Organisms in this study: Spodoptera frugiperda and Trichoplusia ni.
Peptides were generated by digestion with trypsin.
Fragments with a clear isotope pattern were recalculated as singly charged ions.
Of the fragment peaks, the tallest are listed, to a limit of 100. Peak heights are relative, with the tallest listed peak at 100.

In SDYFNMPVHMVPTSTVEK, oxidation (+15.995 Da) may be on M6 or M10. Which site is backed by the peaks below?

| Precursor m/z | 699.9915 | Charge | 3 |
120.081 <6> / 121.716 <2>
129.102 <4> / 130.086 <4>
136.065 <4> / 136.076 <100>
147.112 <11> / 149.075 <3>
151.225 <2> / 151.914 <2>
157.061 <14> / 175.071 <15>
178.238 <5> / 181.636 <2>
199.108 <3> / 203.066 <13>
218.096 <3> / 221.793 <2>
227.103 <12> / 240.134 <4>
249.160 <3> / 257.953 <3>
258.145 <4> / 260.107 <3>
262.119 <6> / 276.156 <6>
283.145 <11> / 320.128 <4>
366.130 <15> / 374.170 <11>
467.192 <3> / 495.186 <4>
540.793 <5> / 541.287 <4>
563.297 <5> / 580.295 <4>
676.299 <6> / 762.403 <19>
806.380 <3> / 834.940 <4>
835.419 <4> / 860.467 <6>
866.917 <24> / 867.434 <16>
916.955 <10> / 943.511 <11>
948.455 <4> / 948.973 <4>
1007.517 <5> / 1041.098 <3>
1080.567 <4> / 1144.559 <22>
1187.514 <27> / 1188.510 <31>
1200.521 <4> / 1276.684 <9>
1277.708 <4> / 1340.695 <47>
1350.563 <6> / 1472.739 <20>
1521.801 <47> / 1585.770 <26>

The modification is assigned to M10: SDYFNMPVHM[+15.9949]VPTSTVEK. Agreement with y9+ at 1007.517, y10+ at 1144.559 and y12+ at 1340.695 is found for M10 but not for M6.

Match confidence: confident
Annotation: 120.081 immonium F; 129.102 y1-H2O+; 130.086 y1-NH3+; 136.076 immonium Y; 147.112 y1+; 175.071 a2+; 199.108 internal-PT; 203.066 b2+; 258.145 y2-H2O+; 262.119 internal-FN; 276.156 y2+; 366.130 b3+; 495.186 b4-H2O+; 563.297 y5+; 860.467 y8+; 866.917 y15++; 943.511 y9-CH4SO+; 948.455 y16++; 1007.517 y9+; 1080.567 y10-CH4SO+; 1144.559 y10+; 1276.684 y12-CH4SO+; 1340.695 y12+; 1585.770 y14+